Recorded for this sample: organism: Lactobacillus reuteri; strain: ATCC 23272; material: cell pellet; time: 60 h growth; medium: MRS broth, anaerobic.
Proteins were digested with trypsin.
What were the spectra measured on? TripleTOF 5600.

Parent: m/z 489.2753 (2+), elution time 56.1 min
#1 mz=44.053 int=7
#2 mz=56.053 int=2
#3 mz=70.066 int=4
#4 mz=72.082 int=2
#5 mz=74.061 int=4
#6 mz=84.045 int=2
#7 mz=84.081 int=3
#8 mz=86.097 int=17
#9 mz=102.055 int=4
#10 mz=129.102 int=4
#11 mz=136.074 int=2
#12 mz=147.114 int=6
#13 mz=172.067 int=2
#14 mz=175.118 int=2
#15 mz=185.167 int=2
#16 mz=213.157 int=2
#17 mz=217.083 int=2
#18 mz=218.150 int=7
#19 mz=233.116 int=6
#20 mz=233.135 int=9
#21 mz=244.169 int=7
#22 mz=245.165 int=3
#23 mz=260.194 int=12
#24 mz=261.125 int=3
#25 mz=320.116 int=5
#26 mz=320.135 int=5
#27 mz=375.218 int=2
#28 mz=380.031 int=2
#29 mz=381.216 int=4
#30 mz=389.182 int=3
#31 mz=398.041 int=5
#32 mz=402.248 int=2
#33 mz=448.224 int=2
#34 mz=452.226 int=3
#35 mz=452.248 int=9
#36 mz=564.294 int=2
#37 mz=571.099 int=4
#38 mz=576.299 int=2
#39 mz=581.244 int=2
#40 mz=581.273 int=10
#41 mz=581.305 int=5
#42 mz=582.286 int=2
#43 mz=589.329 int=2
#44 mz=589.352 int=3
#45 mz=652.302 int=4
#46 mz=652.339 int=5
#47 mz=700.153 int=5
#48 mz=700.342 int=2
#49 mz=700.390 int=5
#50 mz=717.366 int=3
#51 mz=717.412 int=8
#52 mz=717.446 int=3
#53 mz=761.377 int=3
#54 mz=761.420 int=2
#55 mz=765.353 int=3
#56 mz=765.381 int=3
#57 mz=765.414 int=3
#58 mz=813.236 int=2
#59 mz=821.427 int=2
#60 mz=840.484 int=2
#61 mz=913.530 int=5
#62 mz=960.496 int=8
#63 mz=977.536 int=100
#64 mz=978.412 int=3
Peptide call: M[Oxidation]IQTIDLK
ID confidence: 0.99
PTMs: oxidation on M1
Monoisotopic mass: 976.5263 Da
Mass error: +9.9 ppm
Explained intensity: 51%
Backbone bonds with an ion: 5 of 7
Organism: Limosilactobacillus reuteri
Residues the ladder does not order: M1-I2, T4-I5
Ion assignments: y1 147.11, y2 260.19, y3 375.22, y5 589.35, y6 717.41, b2 261.13, b3 389.18, y1-H2O 129.10, y6-NH3 700.39, b6-H2O 700.34, a2 233.14, precursor 977.54, Imm-T 74.06, Imm-Q-NH3 84.05, Imm-K-NH3 84.08, Imm-L/I 86.10